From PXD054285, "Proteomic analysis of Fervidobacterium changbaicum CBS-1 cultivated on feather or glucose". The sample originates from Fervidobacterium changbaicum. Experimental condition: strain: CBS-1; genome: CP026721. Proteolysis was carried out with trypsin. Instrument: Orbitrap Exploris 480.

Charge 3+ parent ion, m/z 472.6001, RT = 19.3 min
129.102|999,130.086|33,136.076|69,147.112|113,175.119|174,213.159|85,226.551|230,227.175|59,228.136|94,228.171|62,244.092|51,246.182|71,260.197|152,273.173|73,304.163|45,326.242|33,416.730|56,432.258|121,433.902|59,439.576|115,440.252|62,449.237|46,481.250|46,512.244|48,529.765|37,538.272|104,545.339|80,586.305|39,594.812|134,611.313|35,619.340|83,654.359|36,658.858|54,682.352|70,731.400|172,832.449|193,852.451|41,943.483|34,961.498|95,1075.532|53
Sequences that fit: {"VKLNETGEIKER": "99%"}
Formula: C60H106N18O21
Precursor mass error: +0.3 ppm
Matched intensity: 41%
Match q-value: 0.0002
Source protein: Methylmalonyl Co-A mutase-associated GTPase MeaB (CBS1_05580, A0ABX5QRY5)
Location: 257-268
Species: Fervidobacterium changbaicum
Precursor neutral mass: 1414.778 Da
Fragment assignments: 175.119: y1; 304.163: y2; 432.258: y3; 545.339: y4; 273.173: y4²⁺; 731.400: y6; 832.449: y7; 416.730: y7²⁺; 961.498: y8; 481.250: y8²⁺; 1075.532: y9; 538.272: y9²⁺; 594.812: y10²⁺; 658.858: y11²⁺; 439.576: y11³⁺; 228.171: b2; 943.483: y8-H2O; 529.765: y9-NH3²⁺; 586.305: y10-NH3²⁺